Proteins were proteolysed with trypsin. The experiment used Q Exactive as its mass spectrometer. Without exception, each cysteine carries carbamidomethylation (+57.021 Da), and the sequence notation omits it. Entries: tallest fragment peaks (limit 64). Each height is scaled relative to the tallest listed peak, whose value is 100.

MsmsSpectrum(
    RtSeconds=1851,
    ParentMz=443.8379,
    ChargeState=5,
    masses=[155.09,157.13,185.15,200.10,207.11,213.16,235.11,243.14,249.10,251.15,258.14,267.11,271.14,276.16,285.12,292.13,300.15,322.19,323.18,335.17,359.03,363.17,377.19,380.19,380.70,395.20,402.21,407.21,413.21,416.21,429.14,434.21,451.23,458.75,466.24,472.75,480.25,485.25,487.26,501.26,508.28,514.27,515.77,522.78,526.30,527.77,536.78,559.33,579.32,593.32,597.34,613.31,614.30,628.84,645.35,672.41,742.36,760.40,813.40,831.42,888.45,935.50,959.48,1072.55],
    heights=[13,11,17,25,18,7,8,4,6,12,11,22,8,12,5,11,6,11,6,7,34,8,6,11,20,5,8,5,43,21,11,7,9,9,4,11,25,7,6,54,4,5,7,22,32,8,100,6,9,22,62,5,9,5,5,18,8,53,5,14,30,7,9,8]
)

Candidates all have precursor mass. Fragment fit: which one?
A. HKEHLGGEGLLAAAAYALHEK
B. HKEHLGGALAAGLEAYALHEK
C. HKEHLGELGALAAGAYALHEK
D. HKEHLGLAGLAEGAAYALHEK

The answer is HKEHLGELGALAAGAYALHEK, option C.

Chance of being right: 0.98
Matched peaks: int AAG at 200.10, y3++ at 207.11, int AY at 235.11, int EH-H2O at 249.10, int HL at 251.15, y2-H2O at 258.14, int EH at 267.11, int AAGA at 271.14, y2 at 276.16, int GAY at 292.13, int LGE at 300.15, int ALH at 322.19, b5++ at 323.18, int AGAY at 363.17, b3-H2O at 377.19, int EHL at 380.19, y6++ at 380.70, b3 at 395.20, b7-H2O++ at 407.21, y3 at 413.21, b7++ at 416.21, int ALHE at 451.23, b8++ at 472.75, y9++ at 480.25, int YALH at 485.25, b9++ at 501.26, y4-H2O at 508.28, y10++ at 515.77, y4 at 526.30, b10-H2O++ at 527.77, b10++ at 536.78, y5-H2O at 579.32, b11++ at 593.32, y5 at 597.34, b12++ at 628.84, b5 at 645.35, y6 at 760.40, b7-H2O at 813.40, y8 at 888.45, b10 at 1072.55